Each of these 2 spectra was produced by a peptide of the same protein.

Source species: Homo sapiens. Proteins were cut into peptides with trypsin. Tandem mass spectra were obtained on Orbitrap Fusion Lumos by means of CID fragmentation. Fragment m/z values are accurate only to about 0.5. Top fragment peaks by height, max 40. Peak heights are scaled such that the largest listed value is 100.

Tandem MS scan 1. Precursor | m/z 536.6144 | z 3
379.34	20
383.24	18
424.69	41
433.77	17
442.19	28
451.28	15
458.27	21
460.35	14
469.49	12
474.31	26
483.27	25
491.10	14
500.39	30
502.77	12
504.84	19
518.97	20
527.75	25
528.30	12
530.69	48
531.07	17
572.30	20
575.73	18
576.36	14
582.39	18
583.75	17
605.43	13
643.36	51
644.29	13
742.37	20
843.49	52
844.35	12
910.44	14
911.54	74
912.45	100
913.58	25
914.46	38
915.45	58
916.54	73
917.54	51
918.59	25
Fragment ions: 383.24 b3++, 433.77 b4++, 442.19 b1, 458.27 y4, 474.31 b5-H2O++, 483.27 b5++, 518.97 b6++, 530.69 precursor-H2O+++, 572.30 y5, 575.73 b7++, 583.75 y10++, 605.43 b2, 643.36 y6, 644.29 y6 iso1, 742.37 y7, 843.49 y8, 844.35 y8 iso1
Hits:
- [+304.2071]-HYC[+57.0215]TVANPVSR	high, 99%

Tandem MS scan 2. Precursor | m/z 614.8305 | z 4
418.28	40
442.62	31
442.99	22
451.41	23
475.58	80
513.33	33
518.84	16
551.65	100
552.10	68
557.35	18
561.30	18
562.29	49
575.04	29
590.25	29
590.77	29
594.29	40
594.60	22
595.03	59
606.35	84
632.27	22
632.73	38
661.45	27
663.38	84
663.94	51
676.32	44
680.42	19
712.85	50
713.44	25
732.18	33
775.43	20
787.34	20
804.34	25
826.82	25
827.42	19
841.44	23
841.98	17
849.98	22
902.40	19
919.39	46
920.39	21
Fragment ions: 418.28 b1, 513.33 b10+++, 551.65 b11+++, 561.30 y14+++, 562.29 y5, 595.03 b7++, 663.38 b8++, 676.32 y6, 712.85 b9++, 775.43 b4, 787.34 y7-NH3, 804.34 y7, 826.82 b11++, 841.44 y14++, 902.40 y8-NH3, 919.39 y8, 920.39 y8 iso1
Hits:
- [+304.2071]-IPPYHYIHVLDQNSNVSR	high, 99%

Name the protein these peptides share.
Major vault protein (MVP, Q14764).

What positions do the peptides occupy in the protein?
IPPYHYIHVLDQNSNVSR (10-27), HYCTVANPVSR (57-67).

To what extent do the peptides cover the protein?
3% of the protein: 29 of 893 residues.